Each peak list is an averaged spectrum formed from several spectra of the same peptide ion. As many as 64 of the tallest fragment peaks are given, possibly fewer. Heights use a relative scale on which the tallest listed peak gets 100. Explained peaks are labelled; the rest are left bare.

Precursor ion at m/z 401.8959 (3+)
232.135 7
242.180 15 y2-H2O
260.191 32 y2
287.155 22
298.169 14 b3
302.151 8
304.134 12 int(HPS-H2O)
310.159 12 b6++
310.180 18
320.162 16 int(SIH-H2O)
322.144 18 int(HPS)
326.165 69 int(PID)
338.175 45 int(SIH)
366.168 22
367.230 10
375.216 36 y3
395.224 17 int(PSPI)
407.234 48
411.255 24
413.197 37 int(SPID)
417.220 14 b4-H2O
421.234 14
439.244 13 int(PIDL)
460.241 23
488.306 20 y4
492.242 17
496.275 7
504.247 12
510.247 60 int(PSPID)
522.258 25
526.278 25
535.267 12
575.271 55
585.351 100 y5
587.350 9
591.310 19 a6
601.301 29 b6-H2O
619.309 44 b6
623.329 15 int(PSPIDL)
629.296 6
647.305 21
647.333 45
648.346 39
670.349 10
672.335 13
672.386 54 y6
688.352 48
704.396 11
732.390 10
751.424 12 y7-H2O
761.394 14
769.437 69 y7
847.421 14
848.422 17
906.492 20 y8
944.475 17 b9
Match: PSIHPSPIDLK - almost certain, 99%
Share of listed intensity explained: 57%; Residues the ladder does not order: P1-I3, L10-K11

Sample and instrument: Sample organism: Zea mays. Fragmentation type: CID.